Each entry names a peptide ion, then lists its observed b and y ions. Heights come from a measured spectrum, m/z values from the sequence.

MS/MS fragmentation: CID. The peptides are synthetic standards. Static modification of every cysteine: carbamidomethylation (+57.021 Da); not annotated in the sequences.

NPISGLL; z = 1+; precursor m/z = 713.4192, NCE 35
212.103;1(b2+) 325.187;16(b3+) 389.239;1(y4+) 412.219;7(b4+) 469.241;11(b5+) 502.324;5(y5+)
582.325;100(b6+) 599.376;13(y6+)

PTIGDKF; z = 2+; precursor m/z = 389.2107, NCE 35
166.086;26(y1+) 199.108;38(b2+) 290.160;1(y5++) 294.181;28(y2+) 306.671;6(b6++) 312.192;10(b3+)
340.684;2(y6++) 369.213;4(b4+) 409.208;4(y3+) 466.230;45(y4+) 484.240;23(b5+) 579.314;100(y5+)
612.335;27(b6+) 680.361;44(y6+)

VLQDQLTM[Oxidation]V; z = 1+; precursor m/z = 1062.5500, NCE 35
341.218;2(b3+) 366.169;4(y3+) 456.245;11(b4+) 479.253;6(y4+) 584.304;18(b5+) 607.312;11(y5+)
697.388;54(b6+) 722.339;13(y6+) 798.436;39(b7+) 850.398;27(y7+) 945.471;100(b8+) 963.482;8(y8+)

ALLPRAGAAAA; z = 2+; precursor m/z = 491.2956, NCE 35
161.092;3(y2+) 185.128;18(b2+) 232.129;1(y3+) 298.213;28(b3+) 342.693;7(y8++) 395.265;1(b4+)
399.235;53(y9++) 411.253;12(b9++) 431.225;2(y6+) 446.772;99(b10++) 455.777;8(y10++) 551.366;2(b5+)
587.326;2(y7+) 622.404;3(b6+) 679.425;21(b7+) 684.379;100(y8+) 750.462;5(b8+) 797.463;18(y9+)
821.499;15(b9+) 892.536;2(b10+)

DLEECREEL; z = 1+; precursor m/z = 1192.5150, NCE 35
546.288;1(y4+) 706.319;22(y5+) 803.335;6(b6+) 835.361;16(y6+) 932.378;5(b7+) 964.404;9(y7+)
1061.420;19(b8+) 1077.488;100(y8+)

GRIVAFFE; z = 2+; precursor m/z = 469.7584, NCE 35
148.060;26(y1+) 213.645;1(b4++) 214.130;2(b2+) 295.129;100(y2+) 322.698;2(b6++) 327.214;2(b3+)
396.232;51(b7++) 426.282;27(b4+) 441.248;3(y7++) 442.197;25(y3+) 497.319;27(b5+) 513.234;20(y4+)
612.303;2(y5+) 644.388;98(b6+) 725.387;2(y6+) 791.456;95(b7+)

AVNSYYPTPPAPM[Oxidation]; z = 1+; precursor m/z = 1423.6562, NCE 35
528.249;82(y5+) 629.296;2(y6+) 698.314;2(b6+) 726.349;77(y7+) 889.412;46(y8+) 896.415;5(b8+)
1052.476;12(y9+) 1161.557;100(b11+) 1253.551;6(y11+) 1258.610;6(b12+)